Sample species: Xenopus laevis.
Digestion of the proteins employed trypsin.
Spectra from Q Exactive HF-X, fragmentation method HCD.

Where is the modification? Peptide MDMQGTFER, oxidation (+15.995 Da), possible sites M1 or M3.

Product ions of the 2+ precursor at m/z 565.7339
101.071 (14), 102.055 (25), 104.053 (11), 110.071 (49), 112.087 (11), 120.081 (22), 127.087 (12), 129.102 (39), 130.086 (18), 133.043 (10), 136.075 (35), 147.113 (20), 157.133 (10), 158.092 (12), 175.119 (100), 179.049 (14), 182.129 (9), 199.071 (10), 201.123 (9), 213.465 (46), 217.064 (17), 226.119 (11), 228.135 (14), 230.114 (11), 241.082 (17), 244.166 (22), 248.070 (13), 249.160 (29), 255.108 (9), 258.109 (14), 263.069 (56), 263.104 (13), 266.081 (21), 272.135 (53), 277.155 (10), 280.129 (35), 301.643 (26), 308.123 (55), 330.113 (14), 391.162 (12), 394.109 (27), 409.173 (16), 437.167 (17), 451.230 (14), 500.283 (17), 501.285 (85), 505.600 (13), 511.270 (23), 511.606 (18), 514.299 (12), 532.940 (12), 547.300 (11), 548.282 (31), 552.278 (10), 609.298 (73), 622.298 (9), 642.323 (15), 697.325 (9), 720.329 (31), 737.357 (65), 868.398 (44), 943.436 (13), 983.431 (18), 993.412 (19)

site: M1 | peptide: M[Oxidation]DMQGTFER. The site that agrees with b2 at 263.069, y7 at 868.398 and y8 at 983.431 is M1 and not M3.

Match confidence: 0.99
Annotation: 175.119 y1 | 609.298 y5 | 737.357 y6 | 263.069 b2 | 868.398 y7 | 720.329 y6-NH3 | 394.109 b3 | 102.055 imm(E) | 120.081 imm(F) | 983.431 y8 | 101.071 imm(Q) | 451.230 y3 | 330.113 b3-CH4SO | 158.092 y1-NH3 | 112.087 imm(R-NH3) | 104.053 imm(M) | 552.278 y4 | 199.071 b2-CH4SO